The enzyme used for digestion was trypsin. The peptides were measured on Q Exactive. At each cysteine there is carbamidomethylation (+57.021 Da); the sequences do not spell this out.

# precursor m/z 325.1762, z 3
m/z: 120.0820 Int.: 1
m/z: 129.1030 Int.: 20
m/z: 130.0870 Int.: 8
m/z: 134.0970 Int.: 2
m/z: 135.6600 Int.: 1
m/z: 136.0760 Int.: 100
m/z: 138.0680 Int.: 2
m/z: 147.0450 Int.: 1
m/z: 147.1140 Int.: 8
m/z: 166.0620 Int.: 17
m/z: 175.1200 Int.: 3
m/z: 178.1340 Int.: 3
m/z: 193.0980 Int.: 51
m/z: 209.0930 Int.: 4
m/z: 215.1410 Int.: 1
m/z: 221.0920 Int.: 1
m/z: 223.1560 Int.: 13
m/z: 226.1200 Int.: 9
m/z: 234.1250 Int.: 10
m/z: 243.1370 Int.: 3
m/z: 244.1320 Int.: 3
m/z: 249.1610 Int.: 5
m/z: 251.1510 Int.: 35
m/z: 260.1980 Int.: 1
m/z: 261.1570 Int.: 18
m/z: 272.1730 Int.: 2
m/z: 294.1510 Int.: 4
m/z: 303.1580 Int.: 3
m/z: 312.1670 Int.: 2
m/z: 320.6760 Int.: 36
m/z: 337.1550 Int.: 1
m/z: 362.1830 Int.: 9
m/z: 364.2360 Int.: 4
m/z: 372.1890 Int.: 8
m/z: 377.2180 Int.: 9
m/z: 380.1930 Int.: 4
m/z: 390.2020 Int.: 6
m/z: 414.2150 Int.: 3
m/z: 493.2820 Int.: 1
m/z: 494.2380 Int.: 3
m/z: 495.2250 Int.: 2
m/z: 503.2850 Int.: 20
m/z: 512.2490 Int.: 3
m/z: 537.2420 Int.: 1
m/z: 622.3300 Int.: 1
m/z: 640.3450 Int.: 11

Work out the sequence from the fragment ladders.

A neutral mass of 972.507 Da follows from the precursor at m/z 325.1762 with charge 3+.

With water plus a proton (19.018) as the starting point, the y ladder from the C-terminus reads:
y1 147.1140: +128.0962 = K
y2 261.1570: +114.0430 = N
y3 390.2020: +129.0450 = E
y4 503.2850: +113.0830 = L/I
y5 640.3450: +137.0600 = H
Subtracting the last y ion from MH+: 333.17 = a gap, not read here

Putting the steps together: [gap 333.17]HLENK. This is not a full sequence. Mass does not tell L from I, so L stands for either.

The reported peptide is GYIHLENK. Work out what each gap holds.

333.17 Da is GYI, whose residues add up to 333.169.
Whole peptide: calculated 972.503 Da, measured 972.507.

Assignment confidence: very strong, 99%
Labelled peaks: 129.1030 y1-H2O; 130.0870 y1-NH3; 136.0760 Imm-Y; 147.1140 y1; 193.0980 a2; 215.1410 int. LE-CO; 221.0920 b2; 223.1560 int. IH-CO; 243.1370 int. LE; 244.1320 y2-NH3; 251.1510 int. IH; 261.1570 y2; 320.6760 y5^2; 362.1830 int. HLE-H2O; 364.2360 int. IHL; 372.1890 y3-H2O; 377.2180 y6^2; 380.1930 int. HLE; 390.2020 y3; 414.2150 int. YIH; 493.2820 int. IHLE; 494.2380 int. HLEN; 503.2850 y4; 622.3300 y5-H2O; 640.3450 y5